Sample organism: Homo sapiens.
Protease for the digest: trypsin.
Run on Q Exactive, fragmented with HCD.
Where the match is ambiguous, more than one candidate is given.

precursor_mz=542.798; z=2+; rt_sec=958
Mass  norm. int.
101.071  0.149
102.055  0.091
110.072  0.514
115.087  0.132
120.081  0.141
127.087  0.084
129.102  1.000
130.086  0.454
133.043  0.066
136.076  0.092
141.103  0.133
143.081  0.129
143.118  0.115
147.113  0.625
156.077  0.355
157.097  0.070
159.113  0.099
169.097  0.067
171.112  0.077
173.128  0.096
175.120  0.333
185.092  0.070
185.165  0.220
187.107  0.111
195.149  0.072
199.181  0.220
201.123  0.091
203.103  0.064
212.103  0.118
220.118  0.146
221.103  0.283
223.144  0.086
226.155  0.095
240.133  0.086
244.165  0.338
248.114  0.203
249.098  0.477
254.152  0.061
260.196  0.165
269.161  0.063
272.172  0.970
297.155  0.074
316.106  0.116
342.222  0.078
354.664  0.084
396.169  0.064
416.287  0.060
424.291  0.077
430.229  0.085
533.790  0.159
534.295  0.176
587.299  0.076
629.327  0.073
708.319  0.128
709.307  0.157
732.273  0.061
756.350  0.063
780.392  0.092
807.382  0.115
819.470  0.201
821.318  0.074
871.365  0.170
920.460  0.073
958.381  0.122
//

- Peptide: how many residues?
  Number of residues: 9.

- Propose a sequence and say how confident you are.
  1. QHFQQGVIK (98%)

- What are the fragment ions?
  101.071 -> a1; 110.072 -> imm(H); 120.081 -> imm(F); 129.102 -> y1-H2O; 130.086 -> y1-NH3; 147.113 -> y1; 248.114 -> b2-H2O; 249.098 -> b2-NH3; 260.196 -> y2; 354.664 -> b6-H2O++; 396.169 -> b3-NH3; 416.287 -> y4; 533.790 -> parent-H2O++; 534.295 -> parent-NH3++; 708.319 -> b6-H2O; 709.307 -> b6-NH3; 807.382 -> b7-H2O; 819.470 -> y7; 920.460 -> b8-H2O

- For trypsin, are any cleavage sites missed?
  None.

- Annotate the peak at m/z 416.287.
  Assignment for m/z 416.287: y4, i.e. the last 4 residues (GVIK), charge 1+.

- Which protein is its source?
  Activating signal cointegrator 1 complex subunit 3 (ASCC3, Q8N3C0), residues 519 to 527.